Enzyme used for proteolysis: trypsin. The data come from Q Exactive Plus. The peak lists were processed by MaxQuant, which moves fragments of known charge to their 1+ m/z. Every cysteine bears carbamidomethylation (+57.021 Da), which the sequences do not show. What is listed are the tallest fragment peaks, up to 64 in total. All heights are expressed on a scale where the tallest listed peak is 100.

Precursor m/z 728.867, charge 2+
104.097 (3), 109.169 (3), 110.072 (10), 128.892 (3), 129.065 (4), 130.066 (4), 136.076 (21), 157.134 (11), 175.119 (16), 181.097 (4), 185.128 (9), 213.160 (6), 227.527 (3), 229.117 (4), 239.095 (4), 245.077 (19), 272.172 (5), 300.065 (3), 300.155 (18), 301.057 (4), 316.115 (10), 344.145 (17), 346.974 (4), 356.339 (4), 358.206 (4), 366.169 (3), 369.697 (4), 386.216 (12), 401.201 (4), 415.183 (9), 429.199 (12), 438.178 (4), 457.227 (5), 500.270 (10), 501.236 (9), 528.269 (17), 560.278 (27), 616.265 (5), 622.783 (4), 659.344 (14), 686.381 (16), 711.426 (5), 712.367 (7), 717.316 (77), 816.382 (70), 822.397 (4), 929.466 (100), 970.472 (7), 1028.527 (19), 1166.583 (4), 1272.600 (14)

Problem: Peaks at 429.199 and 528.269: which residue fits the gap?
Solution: The separation is 99.070, consistent with valine (V) at residue mass 99.068.

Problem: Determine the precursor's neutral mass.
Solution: The value is 1455.719 Da, the product of (m/z − 1.00728) and 2.

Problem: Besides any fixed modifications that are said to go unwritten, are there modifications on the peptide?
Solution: No reportable modification.

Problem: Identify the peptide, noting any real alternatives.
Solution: LADEVLVTDDNPR 0.99

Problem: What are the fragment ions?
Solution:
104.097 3 ?
109.169 3 ?
110.072 10 ?
128.892 3 ?
129.065 4 ?
130.066 4 ?
136.076 21 ?
157.134 11 a2
175.119 16 y1
181.097 4 ?
185.128 9 b2
213.160 6 int. VL
227.527 3 ?
229.117 4 int. EV
239.095 4 ?
245.077 19 int. DE
272.172 5 y2
300.065 3 ?
300.155 18 b3
301.057 4 ?
316.115 10 int. ADE
344.145 17 int. DEV
346.974 4 ?
356.339 4 ?
358.206 4 ?
366.169 3 ?
369.697 4 ?
386.216 12 y3
401.201 4 a4
415.183 9 int. ADEV
429.199 12 b4
438.178 4 ?
457.227 5 int. DEVL
500.270 10 a5
501.236 9 y4
528.269 17 b5
560.278 27 ?
616.265 5 y5
622.783 4 ?
659.344 14 ?
686.381 16 ?
711.426 5 ?
712.367 7 ?
717.316 77 y6
816.382 70 y7
822.397 4 ?
929.466 100 y8
970.472 7 ?
1028.527 19 y9
1166.583 4 ?
1272.600 14 y11

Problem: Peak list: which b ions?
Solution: b2, b3, b4 and b5.